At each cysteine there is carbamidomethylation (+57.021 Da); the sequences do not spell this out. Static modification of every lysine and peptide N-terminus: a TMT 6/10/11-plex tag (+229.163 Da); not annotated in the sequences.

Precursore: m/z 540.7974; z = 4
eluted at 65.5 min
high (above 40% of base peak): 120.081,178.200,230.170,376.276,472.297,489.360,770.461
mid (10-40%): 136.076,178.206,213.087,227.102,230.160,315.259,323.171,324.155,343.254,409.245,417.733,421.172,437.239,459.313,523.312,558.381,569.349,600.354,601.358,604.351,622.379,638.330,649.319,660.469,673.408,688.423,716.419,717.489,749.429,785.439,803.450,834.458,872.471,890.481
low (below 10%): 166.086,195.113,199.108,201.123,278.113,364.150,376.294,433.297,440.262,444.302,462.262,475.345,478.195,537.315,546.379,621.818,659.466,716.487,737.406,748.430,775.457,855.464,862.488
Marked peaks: {"y(1) +K": 376.276, "y(2) +M[+15.9949]": 523.312, "y(3) +V": 622.379, "y(4) +D": 737.406, "y(5) +P": 834.458, "y(5)^2+": 417.733, "b(1) +I": 343.254, "b(2) +E": 472.297, "b(3) +P": 569.349, "b(4) +F": 716.419, "b(5) +S": 803.450, "b(6) +S": 890.481, "y(2)-CH4SO": 459.313, "y(3)-CH4SO": 558.381, "y(4)-CH4SO": 673.408, "y(5)-CH4SO": 770.461, "b(5)-H2O": 785.439, "b(6)-H2O": 872.471, "a(1)": 315.259, "a(2)": 444.302, "a(4)": 688.423, "a(5)": 775.457, "a(6)": 862.488, "internal PPE": 324.155, "internal PPEL": 437.239, "internal PPELPD": 649.319, "imm F": 120.081, "cleaved tag": 230.170}
Assignment: IEPFSSPPELPDVM[+15.9949]K, probability 0.99
Elemental formula: C93[13C]8H160N18[15N]2O29S | Theoretical neutral mass: 2159.1590 Da | Error: +0.7 ppm | Protein match: Elongin-B (Elob, P62869) | Taxon: Mus musculus | Measured neutral mass: 2159.160 Da | Order taken from the database: P7-L10

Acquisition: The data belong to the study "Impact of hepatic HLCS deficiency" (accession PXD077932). The biological material was derived from Mus musculus. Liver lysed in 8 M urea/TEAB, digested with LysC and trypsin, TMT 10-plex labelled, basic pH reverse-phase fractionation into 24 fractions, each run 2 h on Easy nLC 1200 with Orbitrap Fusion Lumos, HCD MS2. Sample details: run type: fraction series; material: liver; genotype: Hlcs floxed; time: 24 h fasted; tmt mix: eGFP-injected control and iCre-injected Hlcs liver knockout; fraction: 5. The proteins had been digested by trypsin. Fragmentation by HCD; spectra measured on Orbitrap Fusion Lumos.